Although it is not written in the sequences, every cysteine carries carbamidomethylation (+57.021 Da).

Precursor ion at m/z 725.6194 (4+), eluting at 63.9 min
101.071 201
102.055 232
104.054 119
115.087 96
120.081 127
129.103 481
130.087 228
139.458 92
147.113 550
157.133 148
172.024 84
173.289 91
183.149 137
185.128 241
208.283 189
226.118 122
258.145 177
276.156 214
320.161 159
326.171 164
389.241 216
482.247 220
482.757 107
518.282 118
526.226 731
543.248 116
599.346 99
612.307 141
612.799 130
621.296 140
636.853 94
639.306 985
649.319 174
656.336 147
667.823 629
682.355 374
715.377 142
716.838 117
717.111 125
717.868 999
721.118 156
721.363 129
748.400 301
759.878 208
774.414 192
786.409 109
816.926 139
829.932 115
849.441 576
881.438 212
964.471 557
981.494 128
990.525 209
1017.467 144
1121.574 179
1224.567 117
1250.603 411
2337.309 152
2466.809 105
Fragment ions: a1+ = 101.071, immonium E = 102.055, immonium M = 104.054, y1-H2O+ = 129.103, y1-NH3+ = 130.087, y1+ = 147.113, LA-CO internal = 157.133, LA internal = 185.128, y2-H2O+ = 258.145, y2+ = 276.156, b5-NH3++ = 320.161, PID internal = 326.171, y3+ = 389.241, b8-H2O++ = 482.247, y4+ = 518.282, b4-NH3+ = 526.226, b4+ = 543.248, b10++ = 612.799, b5-NH3+ = 639.306, y5+ = 649.319, b5+ = 656.336, b11-H2O++ = 667.823, y11++ = 682.355, y12++ = 717.868, precursor-H2O++++ = 721.118, precursor-NH3++++ = 721.363, y6+ = 748.400, b13-H2O++ = 759.878, y13++ = 774.414, y20+++ = 786.409, b14-NH3++ = 816.926, y14-NH3++ = 829.932, b7-NH3+ = 849.441, b15-NH3++ = 881.438, b8-NH3+ = 964.471, b8+ = 981.494, y8+ = 990.525, y9+ = 1121.574, b10+ = 1224.567, y10+ = 1250.603
Suggested sequence: QEERLPIDENQLALEMNKVMELEK
Match probability: 0.99
PTMs: none
Theoretical neutral mass: 2898.4467 Da
Mass error: +0.6 ppm
Bond coverage: 16 of 23
Protein match: Neprilysin (MME, P08473)
Protein positions: 258-281
Species: Homo sapiens
Precursor neutral mass: 2898.448 Da
Order taken from the database: Q1-R4, P6-D8, E9-N10, N17-K18

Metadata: Derived from Homo sapiens. Sample details: run type: fraction series; material: kidney cortex biopsy, pooled; fraction: gel slice 08. The digestion used trypsin. Acquisition instrument: Q Exactive HF.